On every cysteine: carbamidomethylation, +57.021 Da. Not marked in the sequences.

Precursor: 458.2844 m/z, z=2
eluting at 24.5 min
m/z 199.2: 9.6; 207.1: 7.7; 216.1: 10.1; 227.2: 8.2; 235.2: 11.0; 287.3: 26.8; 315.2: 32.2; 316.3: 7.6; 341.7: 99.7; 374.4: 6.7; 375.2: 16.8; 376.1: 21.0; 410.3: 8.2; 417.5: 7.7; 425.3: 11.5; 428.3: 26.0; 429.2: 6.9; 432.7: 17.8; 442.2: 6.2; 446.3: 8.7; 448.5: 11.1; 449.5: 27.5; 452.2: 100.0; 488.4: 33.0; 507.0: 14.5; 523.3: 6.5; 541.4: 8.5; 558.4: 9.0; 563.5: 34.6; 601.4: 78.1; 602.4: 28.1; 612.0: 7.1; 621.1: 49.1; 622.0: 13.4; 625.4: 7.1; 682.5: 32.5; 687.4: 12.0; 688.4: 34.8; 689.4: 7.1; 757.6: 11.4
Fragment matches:
m/z 375.2: y(3) +TVR
m/z 488.4: y(4) +L
m/z 601.4: y(5) +L
m/z 757.6: y(7) +GV
m/z 216.1: b(3) +TGG
m/z 315.2: b(4) +V
m/z 428.3: b(5) +L
m/z 541.4: b(6) +L
m/z 410.3: b(5)-18
m/z 523.3: b(6)-18
m/z 625.4: b(7)-17
m/z 449.5: precursor-18^2
m/z 429.2: b(5) M+1
m/z 602.4: y(5) M+1
Top candidate: TGGVLLTVR - 99%
Modifications: none
Formula: C40H74N12O12
Monoisotopic mass: 914.5549 Da
Precursor error: -0.7 ppm
Explained intensity: 34%
Cleavages seen: 5 of 8
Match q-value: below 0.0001
Source protein: Carbamoyl phosphate synthase large chain (carB, A0ABT5UR16)
Protein positions: 938-946
Measured neutral mass: 914.554 Da

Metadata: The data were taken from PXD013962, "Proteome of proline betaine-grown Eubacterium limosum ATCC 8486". The biological material was derived from Eubacterium limosum. The protease used was trypsin. The experiment used Orbitrap Fusion as its mass spectrometer. Low-resolution MS/MS; allow 0.5 m/z on fragment masses.